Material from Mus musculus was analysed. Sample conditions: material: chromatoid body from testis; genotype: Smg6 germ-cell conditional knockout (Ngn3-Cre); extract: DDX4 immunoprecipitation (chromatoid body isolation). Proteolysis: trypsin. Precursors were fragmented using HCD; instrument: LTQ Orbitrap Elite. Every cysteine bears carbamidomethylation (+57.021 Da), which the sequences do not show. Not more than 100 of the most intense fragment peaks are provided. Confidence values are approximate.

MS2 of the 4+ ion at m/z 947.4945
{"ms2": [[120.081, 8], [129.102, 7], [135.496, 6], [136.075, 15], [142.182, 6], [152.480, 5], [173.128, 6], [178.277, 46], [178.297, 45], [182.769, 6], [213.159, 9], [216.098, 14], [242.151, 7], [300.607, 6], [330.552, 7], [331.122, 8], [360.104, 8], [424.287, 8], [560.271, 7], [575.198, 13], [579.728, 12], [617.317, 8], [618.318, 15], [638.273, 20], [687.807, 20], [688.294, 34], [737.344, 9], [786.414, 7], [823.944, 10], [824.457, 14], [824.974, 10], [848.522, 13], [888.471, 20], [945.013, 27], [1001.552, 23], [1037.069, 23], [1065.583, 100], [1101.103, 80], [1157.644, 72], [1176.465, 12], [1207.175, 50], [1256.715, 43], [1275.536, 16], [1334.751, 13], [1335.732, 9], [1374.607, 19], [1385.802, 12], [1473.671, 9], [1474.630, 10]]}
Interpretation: SQDDEIGDGTTGVVVLAGALLEEAEQLLDRGIHPIR, high
Modifications: none
Chemical formula: C162H268N46O58
Theoretical neutral mass: 3785.9436 Da
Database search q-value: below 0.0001
Source protein: T-complex protein 1 subunit epsilon (Cct5, P80316)
Location: 97-132
Taxon: Mus musculus
Residues the ladder does not order: S1-Q2, D4-E5, I6-T11, E23-D29, R30-R36
Interpreted peaks: 213.159 int(VL), 216.098 b2, 242.151 int(QL), 331.122 b3, 360.104 int(DDE), 575.198 b5, 823.944 y14++, 848.522 y7, 888.471 y15++, 945.013 y16++, 1001.552 y17++, 1037.069 y18++, 1065.583 y19++, 1101.103 y20++, 1157.644 y21++, 1176.465 b12, 1207.175 y22++, 1256.715 y23++, 1275.536 b13, 1334.751 y25++, 1374.607 b14, 1473.671 b15